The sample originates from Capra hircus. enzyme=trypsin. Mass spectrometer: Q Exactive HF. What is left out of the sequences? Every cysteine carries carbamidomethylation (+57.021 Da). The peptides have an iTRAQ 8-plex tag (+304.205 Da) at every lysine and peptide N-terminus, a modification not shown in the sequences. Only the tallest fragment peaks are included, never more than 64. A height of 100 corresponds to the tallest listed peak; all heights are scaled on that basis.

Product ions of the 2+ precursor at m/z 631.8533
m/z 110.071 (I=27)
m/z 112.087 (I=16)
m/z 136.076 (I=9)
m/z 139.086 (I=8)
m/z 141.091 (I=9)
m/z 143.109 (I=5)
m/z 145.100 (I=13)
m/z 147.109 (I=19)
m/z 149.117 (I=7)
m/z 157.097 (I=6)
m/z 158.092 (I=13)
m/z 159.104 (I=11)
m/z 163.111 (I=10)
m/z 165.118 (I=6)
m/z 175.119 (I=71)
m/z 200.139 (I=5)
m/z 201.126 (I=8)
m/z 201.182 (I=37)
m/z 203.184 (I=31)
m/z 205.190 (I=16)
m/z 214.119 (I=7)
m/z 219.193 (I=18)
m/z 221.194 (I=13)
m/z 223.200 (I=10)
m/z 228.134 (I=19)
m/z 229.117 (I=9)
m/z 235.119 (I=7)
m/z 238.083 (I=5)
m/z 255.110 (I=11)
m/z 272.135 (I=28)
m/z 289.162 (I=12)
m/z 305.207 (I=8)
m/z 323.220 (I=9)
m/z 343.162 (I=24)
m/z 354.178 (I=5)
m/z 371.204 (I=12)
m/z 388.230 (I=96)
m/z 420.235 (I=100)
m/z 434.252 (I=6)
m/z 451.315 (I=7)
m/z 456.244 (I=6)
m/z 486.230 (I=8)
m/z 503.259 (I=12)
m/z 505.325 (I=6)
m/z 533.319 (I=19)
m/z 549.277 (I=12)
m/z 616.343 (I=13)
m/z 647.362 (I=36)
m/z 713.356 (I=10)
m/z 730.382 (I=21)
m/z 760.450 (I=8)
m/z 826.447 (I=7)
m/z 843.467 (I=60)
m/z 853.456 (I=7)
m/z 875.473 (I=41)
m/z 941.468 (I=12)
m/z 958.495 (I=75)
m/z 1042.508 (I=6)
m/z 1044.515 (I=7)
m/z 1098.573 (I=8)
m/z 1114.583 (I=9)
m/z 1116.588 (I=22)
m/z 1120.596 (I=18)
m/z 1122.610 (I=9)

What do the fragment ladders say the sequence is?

Precursor: m/z 631.8533; charge: 2+; neutral mass: 1261.692 Da.

Start at 19.018 (water plus a proton) and follow the y series from the C-terminus:
y1 175.119: +156.101 = R
y2 289.162: +114.043 = N
y3 388.230: +99.068 = V
y4 503.259: +115.029 = D
y5 616.343: +113.084 = L/I
y6 730.382: +114.039 = N
y7 843.467: +113.085 = L/I
Spacing between the final y ion and MH+: 419.23 = D with the terminal +304.21

Series: b; read from: N-terminus; start: a proton (1.007):
b1 420.235: +419.228 = D with the terminal +304.21
b2 533.319: +113.084 = L/I
b3 647.362: +114.043 = N
b4 760.450: +113.088 = L/I
b5 875.473: +115.023 = D
Difference between MH+ less water and the last b ion: 369.22 = a gap of unknown composition

The sequence assigned to this spectrum is DINLDVNR, and its computed mass is 1261.693 Da. Caveat: nothing in these steps tells L from I.

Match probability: 99%
Fragment assignments: [(112.087, "R-NH3 immonium"), (158.092, "y1-NH3"), (175.119, "y1"), (200.139, "IN-CO internal"), (214.119, "VN internal"), (228.134, "IN internal"), (229.117, "LD internal"), (272.135, "y2-NH3"), (289.162, "y2"), (343.162, "NLD internal"), (371.204, "y3-NH3"), (388.230, "y3"), (420.235, "b1"), (456.244, "INLD internal"), (486.230, "y4-NH3"), (503.259, "y4"), (505.325, "a2"), (533.319, "b2"), (616.343, "y5"), (647.362, "b3"), (713.356, "y6-NH3"), (730.382, "y6"), (760.450, "b4"), (826.447, "y7-NH3"), (843.467, "y7"), (875.473, "b5")]